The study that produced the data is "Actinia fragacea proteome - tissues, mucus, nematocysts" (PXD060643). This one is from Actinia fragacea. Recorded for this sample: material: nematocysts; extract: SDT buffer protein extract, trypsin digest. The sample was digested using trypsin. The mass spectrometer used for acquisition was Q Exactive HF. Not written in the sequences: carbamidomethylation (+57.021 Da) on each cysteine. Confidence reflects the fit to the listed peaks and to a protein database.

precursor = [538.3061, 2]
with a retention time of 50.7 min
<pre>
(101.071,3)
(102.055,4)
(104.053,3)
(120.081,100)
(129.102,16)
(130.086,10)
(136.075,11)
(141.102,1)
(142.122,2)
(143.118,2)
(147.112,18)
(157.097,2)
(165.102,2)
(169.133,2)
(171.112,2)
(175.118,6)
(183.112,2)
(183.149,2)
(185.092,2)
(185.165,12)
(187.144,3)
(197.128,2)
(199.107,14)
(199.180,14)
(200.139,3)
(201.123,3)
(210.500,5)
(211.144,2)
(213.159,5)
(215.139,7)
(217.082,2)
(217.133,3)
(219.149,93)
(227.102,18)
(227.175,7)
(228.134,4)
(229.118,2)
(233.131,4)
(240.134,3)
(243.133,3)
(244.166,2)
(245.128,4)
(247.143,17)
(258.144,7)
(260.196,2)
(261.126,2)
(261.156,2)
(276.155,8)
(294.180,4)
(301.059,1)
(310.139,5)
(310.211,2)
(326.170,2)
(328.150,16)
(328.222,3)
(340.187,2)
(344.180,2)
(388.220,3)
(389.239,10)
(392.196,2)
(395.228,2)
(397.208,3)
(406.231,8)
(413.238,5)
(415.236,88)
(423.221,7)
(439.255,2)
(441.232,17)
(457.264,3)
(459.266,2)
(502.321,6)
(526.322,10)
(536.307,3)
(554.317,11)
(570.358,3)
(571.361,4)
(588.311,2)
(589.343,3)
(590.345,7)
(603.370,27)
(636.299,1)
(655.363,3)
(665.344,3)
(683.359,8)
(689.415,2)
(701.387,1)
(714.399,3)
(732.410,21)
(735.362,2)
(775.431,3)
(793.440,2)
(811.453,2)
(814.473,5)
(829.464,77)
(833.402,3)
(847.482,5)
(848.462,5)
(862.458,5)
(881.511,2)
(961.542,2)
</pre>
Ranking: {"FVPETLLEK": 0.99}
Elemental formula: C51H82N10O15; Theoretical neutral mass: 1074.5961 Da; Precursor error: +1.4 ppm; Matched intensity: 76%; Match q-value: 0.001; Source protein: NAD(P)H-hydrate epimerase (LOC116286251, A0A6P8H803); Neutral mass: 1074.598 Da; Residues the ladder does not order: F1-V2
Fragment assignments: 147.112: y1, 276.155: y2, 389.239: y3, 502.321: y4, 603.370: y5, 732.410: y6, 829.464: y7, 415.236: y7²⁺, 247.143: b2, 129.102: y1-H2O, 130.086: y1-NH3, 258.144: y2-H2O, 714.399: y6-H2O, 811.453: y7-H2O, 406.231: y7-H2O²⁺, 219.149: a2, 169.133: internal-VP-CO, 187.144: internal-TL-CO, 197.128: internal-VP, 199.107: internal-PE-CO, 199.180: internal-LL-CO, 215.139: internal-TL, 227.102: internal-PE, 227.175: internal-LL, 243.133: internal-LE, 310.139: internal-PET-H2O, 310.211: internal-TLL-H2O, 326.170: internal-VPE, 328.150: internal-PET, 328.222: internal-TLL, 344.180: internal-ETL, 441.232: internal-PETL, 457.264: internal-ETLL, 554.317: internal-PETLL, 683.359: internal-PETLLE, 102.055: immonium E, 120.081: immonium F